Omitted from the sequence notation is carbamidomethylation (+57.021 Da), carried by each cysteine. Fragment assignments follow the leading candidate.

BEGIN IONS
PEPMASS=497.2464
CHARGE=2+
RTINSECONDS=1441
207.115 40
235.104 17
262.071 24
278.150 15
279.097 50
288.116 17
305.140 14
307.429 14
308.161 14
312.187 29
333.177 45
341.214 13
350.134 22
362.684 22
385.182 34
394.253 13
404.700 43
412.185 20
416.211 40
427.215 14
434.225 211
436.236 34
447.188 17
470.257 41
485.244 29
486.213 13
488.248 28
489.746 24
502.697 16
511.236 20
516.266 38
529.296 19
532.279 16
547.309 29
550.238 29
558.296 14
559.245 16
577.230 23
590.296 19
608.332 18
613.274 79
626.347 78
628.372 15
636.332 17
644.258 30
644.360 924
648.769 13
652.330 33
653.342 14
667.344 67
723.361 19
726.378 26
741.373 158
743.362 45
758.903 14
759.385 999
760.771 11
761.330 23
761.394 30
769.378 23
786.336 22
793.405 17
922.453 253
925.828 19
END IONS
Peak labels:
y3 +GEK	333.18
y4 +T	434.23
y5 +I	547.31
y6 +P	644.36
y7 +D	759.39
y8 +Y	922.45
b3 +AYD	350.13
b4 +P	447.19
y4-H2O	416.21
y5-H2O	529.30
y6-H2O	626.35
y7-H2O	741.37
a2	207.12
parent-H2O++	488.25
int YD	279.10
Interpretation: AYDPITGEK, 0.99
Formula: C44H68N10O16
Precursor mass error: -3.2 ppm
Share of listed intensity explained: 71%
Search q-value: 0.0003
Observed mass: 992.478 Da

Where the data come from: Digestion of the proteins employed trypsin. The instrument used was timsTOF Pro.